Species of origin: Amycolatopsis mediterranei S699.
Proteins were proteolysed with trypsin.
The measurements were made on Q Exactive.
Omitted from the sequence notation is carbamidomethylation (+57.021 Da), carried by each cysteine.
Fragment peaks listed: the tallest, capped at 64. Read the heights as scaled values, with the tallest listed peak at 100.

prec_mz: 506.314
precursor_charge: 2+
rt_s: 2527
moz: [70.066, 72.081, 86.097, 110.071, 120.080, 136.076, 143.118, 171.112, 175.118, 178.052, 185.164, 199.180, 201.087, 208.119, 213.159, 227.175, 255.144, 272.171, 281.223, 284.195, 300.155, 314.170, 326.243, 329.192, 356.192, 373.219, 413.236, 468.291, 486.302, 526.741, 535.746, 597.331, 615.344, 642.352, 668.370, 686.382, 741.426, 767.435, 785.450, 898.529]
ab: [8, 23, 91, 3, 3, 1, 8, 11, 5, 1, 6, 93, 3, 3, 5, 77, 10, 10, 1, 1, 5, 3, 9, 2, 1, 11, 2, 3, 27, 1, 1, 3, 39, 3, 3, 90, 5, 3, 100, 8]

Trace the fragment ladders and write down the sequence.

Converting the precursor at m/z 506.314 (2+) to neutral mass gives 1010.613 Da.

y ions: C-terminus first, starting mass water plus a proton (19.018):
y1 175.118: +156.100 = R
y2 272.171: +97.053 = P
y3 373.219: +101.048 = T
y4 486.302: +113.083 = L/I
y5 615.344: +129.042 = E
y6 686.382: +71.038 = A
y7 785.450: +99.068 = V
y8 898.529: +113.079 = L/I
From the last y ion up to MH+: 113.09 = L/I

Starting from a proton (1.007), the b series reads from the N-terminus:
b2 227.175: +226.168 = maybe L/I + L/I
b3 326.243: +99.068 = V

It matches LLVAELTPR, which is 1010.612 Da by calculation. The mass differences alone cannot distinguish L from I.

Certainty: near certain
Identified fragments: P immonium at 70.07; V immonium at 72.08; L/I immonium at 86.10; internal VA-CO at 143.12; internal VA at 171.11; y1 at 175.12; internal LV-CO at 185.16; a2 at 199.18; internal AE at 201.09; internal LV at 213.16; b2 at 227.18; y2-NH3 at 255.14; y2 at 272.17; internal LVA at 284.20; internal VAE at 300.16; internal AEL at 314.17; b3 at 326.24; y3-NH3 at 356.19; y3 at 373.22; internal LVAE at 413.24; y4-H2O at 468.29; y4 at 486.30; y5-H2O at 597.33; y5 at 615.34; y6-H2O at 668.37; y6 at 686.38; y7-H2O at 767.44; y7 at 785.45; y8 at 898.53